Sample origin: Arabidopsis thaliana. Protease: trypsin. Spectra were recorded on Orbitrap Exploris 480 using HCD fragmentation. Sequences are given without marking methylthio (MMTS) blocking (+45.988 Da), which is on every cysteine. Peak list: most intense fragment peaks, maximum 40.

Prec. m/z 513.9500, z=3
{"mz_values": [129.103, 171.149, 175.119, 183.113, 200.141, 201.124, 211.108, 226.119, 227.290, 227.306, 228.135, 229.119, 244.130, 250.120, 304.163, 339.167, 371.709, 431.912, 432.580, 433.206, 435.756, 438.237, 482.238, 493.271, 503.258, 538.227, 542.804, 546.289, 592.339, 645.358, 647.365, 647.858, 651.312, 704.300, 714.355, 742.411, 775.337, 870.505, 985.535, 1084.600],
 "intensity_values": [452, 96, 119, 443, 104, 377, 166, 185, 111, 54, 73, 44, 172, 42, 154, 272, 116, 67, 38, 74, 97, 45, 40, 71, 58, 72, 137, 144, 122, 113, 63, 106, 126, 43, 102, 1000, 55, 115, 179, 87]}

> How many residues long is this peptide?
The peptide has 13 residues.

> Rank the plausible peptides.
  EVQVVDKPVIEER (confident)

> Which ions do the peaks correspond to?
175.119 y1, 200.141 int. VQ-CO, 201.124 a2, 211.108 b2-H2O, 228.135 int. VQ, 229.119 b2, 244.130 int. DK, 304.163 y2, 339.167 b3-H2O, 371.709 y6 2+, 433.206 y3, 435.756 y7 2+, 438.237 b4-H2O, 493.271 y8 2+, 542.804 y9 2+, 546.289 y4, 592.339 y10 2+, 645.358 y5, 647.365 y11-H2O 2+, 647.858 y11-NH3 2+, 742.411 y6, 870.505 y7, 985.535 y8, 1084.600 y9

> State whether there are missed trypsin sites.
Zero.

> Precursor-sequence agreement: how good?
m/z (calc) = 513.9508; error = -1.5 ppm.

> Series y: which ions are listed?
y1, y2, y3, y4, y5, y6, y7, y8, y9 and y10.

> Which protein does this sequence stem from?
(thale cress) hypothetical protein (AT9943_LOCUS13182, A0A7G2EV83), residues 339 to 351 (other genes whose proteins hold it: 3).